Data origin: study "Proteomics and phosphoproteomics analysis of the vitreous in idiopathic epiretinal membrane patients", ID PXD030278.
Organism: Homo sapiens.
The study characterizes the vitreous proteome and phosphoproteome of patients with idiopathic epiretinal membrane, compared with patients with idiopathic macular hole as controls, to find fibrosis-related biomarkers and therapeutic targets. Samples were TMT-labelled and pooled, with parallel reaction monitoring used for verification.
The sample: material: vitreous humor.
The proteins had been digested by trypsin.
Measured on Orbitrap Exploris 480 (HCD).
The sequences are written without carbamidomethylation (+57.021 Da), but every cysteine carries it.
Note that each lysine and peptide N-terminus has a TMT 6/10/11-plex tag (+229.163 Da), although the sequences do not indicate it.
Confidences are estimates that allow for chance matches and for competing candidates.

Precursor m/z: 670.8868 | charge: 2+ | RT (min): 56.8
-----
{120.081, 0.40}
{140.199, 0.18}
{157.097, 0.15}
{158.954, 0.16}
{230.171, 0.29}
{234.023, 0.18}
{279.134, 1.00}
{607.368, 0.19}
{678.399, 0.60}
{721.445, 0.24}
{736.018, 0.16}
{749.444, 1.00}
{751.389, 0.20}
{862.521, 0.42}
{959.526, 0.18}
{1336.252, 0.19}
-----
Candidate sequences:
1) YTIAALLSPY: 99%
Modified residues: only the fixed ones
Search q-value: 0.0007
Measured neutral mass: 1339.759 Da
Annotation:
ion	m/z
whole tag	230.171
y2	279.134
b3	607.368
b4	678.399
a5	721.445
b5	749.444
b6	862.521